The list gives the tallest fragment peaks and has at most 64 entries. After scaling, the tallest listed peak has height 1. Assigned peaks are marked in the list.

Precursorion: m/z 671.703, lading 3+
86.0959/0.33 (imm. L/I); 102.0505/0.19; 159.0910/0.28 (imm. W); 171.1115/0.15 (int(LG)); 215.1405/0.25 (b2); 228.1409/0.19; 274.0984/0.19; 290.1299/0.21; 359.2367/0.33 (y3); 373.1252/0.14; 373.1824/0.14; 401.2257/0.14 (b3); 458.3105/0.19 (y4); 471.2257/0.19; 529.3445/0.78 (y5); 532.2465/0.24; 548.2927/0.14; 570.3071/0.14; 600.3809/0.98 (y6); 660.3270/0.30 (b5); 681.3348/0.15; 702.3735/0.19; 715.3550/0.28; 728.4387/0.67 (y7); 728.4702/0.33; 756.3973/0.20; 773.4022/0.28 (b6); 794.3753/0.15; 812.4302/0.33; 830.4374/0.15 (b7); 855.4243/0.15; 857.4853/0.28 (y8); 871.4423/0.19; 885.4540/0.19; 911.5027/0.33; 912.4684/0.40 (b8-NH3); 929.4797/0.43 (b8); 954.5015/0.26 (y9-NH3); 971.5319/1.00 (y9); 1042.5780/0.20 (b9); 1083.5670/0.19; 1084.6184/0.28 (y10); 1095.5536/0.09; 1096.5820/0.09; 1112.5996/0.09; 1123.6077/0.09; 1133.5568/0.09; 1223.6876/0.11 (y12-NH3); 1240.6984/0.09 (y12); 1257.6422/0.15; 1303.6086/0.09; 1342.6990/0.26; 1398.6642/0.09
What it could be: {"TLWMQLGVINEQAAVLAR": "99%"}
Mods: none
Theoretical neutral mass: 2012.0877 Da
Explained intensity: 59%
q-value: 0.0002
Protein match: Uncharacterized protein YccU (yccU, P75874)
Species: Escherichia coli
Observed mass: 2012.087 Da
Order taken from the database: T1-L2, M4-Q5, L16-R18

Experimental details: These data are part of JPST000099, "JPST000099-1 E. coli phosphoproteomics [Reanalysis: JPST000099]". The sample material stems from Escherichia coli. Conditions of this sample: extract: phosphopeptide enrichment. Peptides were produced with trypsin as the protease. Recorded on TripleTOF 5600.